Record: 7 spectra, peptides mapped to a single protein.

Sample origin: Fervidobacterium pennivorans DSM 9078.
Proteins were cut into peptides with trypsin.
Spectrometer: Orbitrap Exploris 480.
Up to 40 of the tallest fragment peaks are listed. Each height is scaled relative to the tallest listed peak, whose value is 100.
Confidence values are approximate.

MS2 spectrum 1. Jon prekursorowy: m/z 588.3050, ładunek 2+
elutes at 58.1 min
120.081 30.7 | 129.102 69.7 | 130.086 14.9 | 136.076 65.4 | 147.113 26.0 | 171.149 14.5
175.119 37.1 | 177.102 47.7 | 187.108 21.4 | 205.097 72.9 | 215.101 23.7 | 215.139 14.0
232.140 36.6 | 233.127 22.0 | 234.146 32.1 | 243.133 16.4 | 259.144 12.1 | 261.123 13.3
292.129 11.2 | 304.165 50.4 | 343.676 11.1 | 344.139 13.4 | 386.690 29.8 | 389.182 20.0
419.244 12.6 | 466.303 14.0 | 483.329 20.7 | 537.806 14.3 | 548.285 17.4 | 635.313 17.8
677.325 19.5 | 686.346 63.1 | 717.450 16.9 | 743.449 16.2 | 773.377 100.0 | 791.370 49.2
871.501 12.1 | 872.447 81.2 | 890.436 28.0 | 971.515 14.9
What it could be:
#1 GFVVSPIEDGR [very high, 99%]
Identified fragments: 120.081 is imm(F), 175.119 is y1, 177.102 is a2, 187.108 is int. VS, 205.097 is b2, 215.139 is int. IE-CO, 232.140 is y2, 243.133 is int. IE, 304.165 is b3, 343.676 is y6++, 686.346 is y6, 773.377 is y7, 872.447 is y8, 971.515 is y9

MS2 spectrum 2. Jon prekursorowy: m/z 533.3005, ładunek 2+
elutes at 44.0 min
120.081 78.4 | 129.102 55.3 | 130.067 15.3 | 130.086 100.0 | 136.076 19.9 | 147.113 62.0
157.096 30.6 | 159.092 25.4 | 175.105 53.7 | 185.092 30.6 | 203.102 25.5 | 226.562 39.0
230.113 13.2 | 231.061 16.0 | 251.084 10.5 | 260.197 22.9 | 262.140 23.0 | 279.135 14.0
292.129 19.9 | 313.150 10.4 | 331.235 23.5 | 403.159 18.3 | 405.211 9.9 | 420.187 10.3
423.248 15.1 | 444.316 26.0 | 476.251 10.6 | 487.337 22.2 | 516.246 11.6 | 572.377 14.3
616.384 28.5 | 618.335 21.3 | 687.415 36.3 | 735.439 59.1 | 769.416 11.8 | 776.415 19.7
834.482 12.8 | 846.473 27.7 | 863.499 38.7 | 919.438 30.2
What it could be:
#1 TTQYQLALK [very high, 99%]
Identified fragments: 129.102 is y1-H2O, 130.086 is y1-NH3, 136.076 is imm(Y), 147.113 is y1, 175.105 is a2, 185.092 is b2-H2O, 203.102 is b2, 230.113 is int. TQ, 260.197 is y2, 292.129 is int. QY, 313.150 is b3-H2O, 331.235 is y3, 405.211 is int. YQL, 420.187 is int. QYQ, 444.316 is y4, 476.251 is int. YQLA, 572.377 is y5, 735.439 is y6, 846.473 is y7-NH3, 863.499 is y7

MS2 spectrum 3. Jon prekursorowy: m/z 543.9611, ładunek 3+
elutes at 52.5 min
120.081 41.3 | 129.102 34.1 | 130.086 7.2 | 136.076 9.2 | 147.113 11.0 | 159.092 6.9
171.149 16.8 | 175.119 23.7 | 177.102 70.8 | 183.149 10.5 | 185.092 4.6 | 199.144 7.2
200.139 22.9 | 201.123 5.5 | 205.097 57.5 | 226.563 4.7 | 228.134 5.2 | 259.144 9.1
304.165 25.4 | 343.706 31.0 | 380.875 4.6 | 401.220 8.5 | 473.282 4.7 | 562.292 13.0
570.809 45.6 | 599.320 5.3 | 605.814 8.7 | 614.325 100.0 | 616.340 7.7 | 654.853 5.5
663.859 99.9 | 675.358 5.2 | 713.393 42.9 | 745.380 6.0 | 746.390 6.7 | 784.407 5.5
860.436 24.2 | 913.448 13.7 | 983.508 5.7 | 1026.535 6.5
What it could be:
#1 GFVVSPIEDGRGQIR [very high, 99%]
Identified fragments: 120.081 is imm(F), 171.149 is int. VV-CO, 175.119 is y1, 177.102 is a2, 185.092 is int. SP, 199.144 is int. VV, 205.097 is b2, 304.165 is b3, 343.706 is y6++, 401.220 is y7++, 473.282 is y4, 562.292 is y10-NH3++, 570.809 is y10++, 605.814 is y11-NH3++, 614.325 is y11++, 654.853 is y12-H2O++, 663.859 is y12++, 713.393 is y13++, 784.407 is y7-NH3, 913.448 is y8-NH3, 1026.535 is y9-NH3

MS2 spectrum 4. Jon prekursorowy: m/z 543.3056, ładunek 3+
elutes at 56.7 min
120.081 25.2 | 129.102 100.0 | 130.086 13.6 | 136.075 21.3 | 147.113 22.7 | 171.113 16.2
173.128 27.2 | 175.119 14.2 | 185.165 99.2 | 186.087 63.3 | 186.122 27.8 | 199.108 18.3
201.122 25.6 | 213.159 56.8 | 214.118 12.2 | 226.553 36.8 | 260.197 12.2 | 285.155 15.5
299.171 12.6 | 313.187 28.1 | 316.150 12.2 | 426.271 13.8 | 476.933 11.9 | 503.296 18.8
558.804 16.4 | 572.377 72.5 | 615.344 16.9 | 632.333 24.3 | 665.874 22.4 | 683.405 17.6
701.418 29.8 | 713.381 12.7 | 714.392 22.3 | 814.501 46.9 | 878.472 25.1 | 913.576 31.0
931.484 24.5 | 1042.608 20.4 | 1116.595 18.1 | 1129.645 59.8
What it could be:
#1 ISPTLGKDALEQSLR [very high, 99%]
Identified fragments: 173.128 is a2, 175.119 is y1, 201.122 is b2, 503.296 is y4, 558.804 is y10++, 615.344 is y11++, 632.333 is y5, 665.874 is y12++, 714.392 is y13++, 931.484 is y8, 1116.595 is y10

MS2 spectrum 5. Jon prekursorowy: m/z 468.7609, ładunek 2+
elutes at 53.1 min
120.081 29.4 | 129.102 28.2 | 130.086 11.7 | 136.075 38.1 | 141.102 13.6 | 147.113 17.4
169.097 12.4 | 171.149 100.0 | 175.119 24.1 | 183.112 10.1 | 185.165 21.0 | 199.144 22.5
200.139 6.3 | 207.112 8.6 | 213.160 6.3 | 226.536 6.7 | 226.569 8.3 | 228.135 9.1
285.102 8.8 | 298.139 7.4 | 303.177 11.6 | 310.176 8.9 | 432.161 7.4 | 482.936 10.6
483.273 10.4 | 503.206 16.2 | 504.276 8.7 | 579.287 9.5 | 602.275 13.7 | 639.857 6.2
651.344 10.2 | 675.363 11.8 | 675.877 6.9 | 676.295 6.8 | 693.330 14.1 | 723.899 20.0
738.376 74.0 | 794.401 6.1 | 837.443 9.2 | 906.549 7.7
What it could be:
#1 VVSFTLDR [very high, 99%]
Identified fragments: 120.081 is imm(F), 171.149 is a2, 175.119 is y1, 199.144 is b2, 504.276 is y4, 651.344 is y5, 738.376 is y6, 837.443 is y7

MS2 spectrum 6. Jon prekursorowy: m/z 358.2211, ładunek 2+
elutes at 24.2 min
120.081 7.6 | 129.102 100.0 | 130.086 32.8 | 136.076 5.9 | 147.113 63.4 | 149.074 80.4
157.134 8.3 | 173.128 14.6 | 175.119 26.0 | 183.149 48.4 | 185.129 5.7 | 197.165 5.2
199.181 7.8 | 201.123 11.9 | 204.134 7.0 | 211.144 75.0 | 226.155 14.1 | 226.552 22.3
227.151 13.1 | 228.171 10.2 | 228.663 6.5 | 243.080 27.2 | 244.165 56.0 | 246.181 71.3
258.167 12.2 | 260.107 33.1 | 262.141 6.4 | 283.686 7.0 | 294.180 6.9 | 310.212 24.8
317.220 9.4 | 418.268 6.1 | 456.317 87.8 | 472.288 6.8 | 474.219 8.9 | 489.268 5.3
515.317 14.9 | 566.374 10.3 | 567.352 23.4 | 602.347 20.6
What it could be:
#1 ISPTLGK [very high, 99%]
Identified fragments: 129.102 is y1-H2O, 130.086 is y1-NH3, 147.113 is y1, 173.128 is a2, 201.123 is b2, 204.134 is y2, 258.167 is y5++, 317.220 is y3, 418.268 is y4, 515.317 is y5, 602.347 is y6

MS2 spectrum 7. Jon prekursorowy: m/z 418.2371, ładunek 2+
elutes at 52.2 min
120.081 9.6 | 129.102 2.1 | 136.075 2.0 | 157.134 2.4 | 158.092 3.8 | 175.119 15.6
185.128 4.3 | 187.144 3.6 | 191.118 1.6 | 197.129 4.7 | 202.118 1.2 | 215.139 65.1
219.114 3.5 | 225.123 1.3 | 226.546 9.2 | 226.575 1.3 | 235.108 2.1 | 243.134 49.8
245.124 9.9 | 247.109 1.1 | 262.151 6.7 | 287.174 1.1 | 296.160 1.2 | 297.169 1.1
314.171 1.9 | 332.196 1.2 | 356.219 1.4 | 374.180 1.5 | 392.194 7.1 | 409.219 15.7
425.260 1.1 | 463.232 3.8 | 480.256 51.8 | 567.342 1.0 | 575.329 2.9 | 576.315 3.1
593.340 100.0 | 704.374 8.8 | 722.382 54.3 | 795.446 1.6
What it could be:
#1 IEIAFSR [very high, 99%]
Identified fragments: 120.081 is imm(F), 157.134 is int. IA-CO, 158.092 is y1-NH3, 175.119 is y1, 185.128 is int. IA, 191.118 is int. AF-CO, 215.139 is a2, 219.114 is int. AF, 225.123 is b2-H2O, 235.108 is int. FS, 243.134 is b2, 245.124 is y2-NH3, 262.151 is y2, 296.160 is int. EIA-H2O, 314.171 is int. EIA, 332.196 is int. IAF, 356.219 is b3, 392.194 is y3-NH3, 409.219 is y3, 463.232 is y4-NH3, 480.256 is y4, 575.329 is y5-H2O, 576.315 is y5-NH3, 593.340 is y5, 704.374 is y6-H2O, 722.382 is y6

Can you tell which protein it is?
Protein translocase subunit SecD (secD, H9UE72).

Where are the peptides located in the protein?
VVSFTLDR (199-206), TTQYQLALK (230-238), GFVVSPIEDGR (253-263), GFVVSPIEDGRGQIR (253-267), ISPTLGK (299-305), ISPTLGKDALEQSLR (299-313), IEIAFSR (399-405).

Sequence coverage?
They account for 54 of the protein's 474 residues (11%).